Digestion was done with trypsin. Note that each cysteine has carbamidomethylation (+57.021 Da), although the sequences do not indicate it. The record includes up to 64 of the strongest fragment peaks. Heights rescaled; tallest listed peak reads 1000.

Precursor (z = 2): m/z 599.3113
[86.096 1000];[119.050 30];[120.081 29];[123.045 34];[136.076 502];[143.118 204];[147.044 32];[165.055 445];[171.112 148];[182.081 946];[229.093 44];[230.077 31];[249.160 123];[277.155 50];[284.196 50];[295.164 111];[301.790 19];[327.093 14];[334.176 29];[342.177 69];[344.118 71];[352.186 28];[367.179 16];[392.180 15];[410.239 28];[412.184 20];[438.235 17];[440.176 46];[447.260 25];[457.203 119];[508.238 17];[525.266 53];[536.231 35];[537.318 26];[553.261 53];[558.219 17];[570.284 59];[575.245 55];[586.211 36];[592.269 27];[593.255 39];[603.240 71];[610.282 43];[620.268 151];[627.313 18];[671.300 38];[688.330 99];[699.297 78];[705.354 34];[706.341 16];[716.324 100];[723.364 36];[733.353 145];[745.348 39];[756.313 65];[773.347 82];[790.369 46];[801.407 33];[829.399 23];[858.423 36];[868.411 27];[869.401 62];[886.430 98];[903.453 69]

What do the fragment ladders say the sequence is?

The precursor m/z of 599.3113 at charge 2+ translates to a neutral mass of 1196.608 Da.

y fragments, read from the C-terminus, starting with one water and one proton (19.018):
y1 182.081: +163.063 = Y
y2 295.164: +113.083 = L/I
y3 352.186: +57.022 = G
End of the y ladder to MH+: 845.43 = unidentified residues

The b series goes from the N-terminus, and its starting value is a proton (1.007):
b2 277.155: +276.148 = a gap (could be L/I + Y, in either order)
b3 392.180: +115.025 = D
b5 620.268: +228.088 = a gap (could be M + P, or N + N, in either order)
b6 733.353: +113.085 = L/I
b8 903.453: +170.100 = a gap (could be A + V, or G + L/I, in either order)
End of the b ladder to MH+ - H2O: 276.15 = a gap (could be L/I + Y, in either order)

The complement of y 352.186 lies 113.08 from b 733.353: L/I

Putting the steps together: <gap 276.148>D<gap 228.088>LLGLY. This is not a full sequence. L = Leu or Ile.

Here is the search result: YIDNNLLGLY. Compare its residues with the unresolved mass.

276.148: YI, 276.147 by calculation
228.088: NN, 228.086 by calculation
Calculated mass 1196.608 Da; observed 1196.608 Da.

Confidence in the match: 99%
Explained peaks:
182.081 y1 +Y
295.164 y2 +L
352.186 y3 +G
277.155 b2 +YI
392.180 b3 +D
620.268 b5 +NN
733.353 b6 +L
903.453 b8 +LG
334.176 y3-H2O
447.260 y4-H2O
603.240 b5-NH3
716.324 b6-NH3
829.399 b7-NH3
886.430 b8-NH3
249.160 a2
592.269 a5
705.354 a6
143.118 int. LG-CO
171.112 int. LG
229.093 int. NN
230.077 int. DN
284.196 int. LLG
342.177 int. NNL
344.118 int. DNN
457.203 int. IDNN
86.096 imm. L/I
136.076 imm. Y